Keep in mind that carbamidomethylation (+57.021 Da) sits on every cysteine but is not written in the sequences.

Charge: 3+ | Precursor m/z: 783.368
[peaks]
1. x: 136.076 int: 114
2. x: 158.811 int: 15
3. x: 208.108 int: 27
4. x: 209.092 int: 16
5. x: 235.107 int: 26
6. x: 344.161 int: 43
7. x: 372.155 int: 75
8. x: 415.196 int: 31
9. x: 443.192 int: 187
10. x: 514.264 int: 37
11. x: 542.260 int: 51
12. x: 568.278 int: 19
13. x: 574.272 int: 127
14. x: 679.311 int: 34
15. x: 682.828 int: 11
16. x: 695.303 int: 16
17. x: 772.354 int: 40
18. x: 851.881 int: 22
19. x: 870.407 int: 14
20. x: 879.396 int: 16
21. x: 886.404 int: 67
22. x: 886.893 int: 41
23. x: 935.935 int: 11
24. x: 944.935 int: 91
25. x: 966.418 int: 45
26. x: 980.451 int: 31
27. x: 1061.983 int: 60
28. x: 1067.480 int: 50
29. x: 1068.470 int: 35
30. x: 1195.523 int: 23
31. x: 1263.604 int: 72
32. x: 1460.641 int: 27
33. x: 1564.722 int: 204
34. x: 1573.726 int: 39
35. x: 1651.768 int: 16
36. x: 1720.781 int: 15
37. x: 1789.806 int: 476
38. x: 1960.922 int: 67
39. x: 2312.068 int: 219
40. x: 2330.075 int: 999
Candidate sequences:
- QPYAVSELAGHQTSAESW[+15.9949]GTGR: 65%
Precursor neutral mass: 2347.082 Da
Fragment assignments: 679.311 (y6); 879.396 (y8); 966.418 (y9); 1067.480 (y10); 1195.523 (y11); 695.303 (y13^2+); 1460.641 (y14); 1573.726 (y15); 851.881 (y16^2+); 1789.806 (y17); 944.935 (y18^2+); 980.451 (y19^2+); 1061.983 (y20^2+); 574.272 (y5-H2O); 886.404 (y17-H2O^2+); 886.893 (y17-NH3^2+); 935.935 (y18-H2O^2+); 208.108 (b2-H2O); 209.092 (b2-NH3); 372.155 (b3-NH3); 443.192 (b4-NH3); 542.260 (b5-NH3); 568.278 (b11-H2O^2+); 1263.604 (b12-H2O); 682.828 (b13-H2O^2+); 1651.768 (b16-H2O); 235.107 (int(YA)); 136.076 (imm. Y)

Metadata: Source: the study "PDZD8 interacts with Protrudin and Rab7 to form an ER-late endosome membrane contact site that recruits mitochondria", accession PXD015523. The sample originates from Homo sapiens. Recorded for this sample: strain: HCT116; material: cells; treatment: DSP crosslinking; extract: immunoprecipitation, on-bead tryptic digest. Proteolysis was carried out with trypsin. These spectra were measured on Q Exactive Plus. Note that fragments of known charge are reported as if singly charged.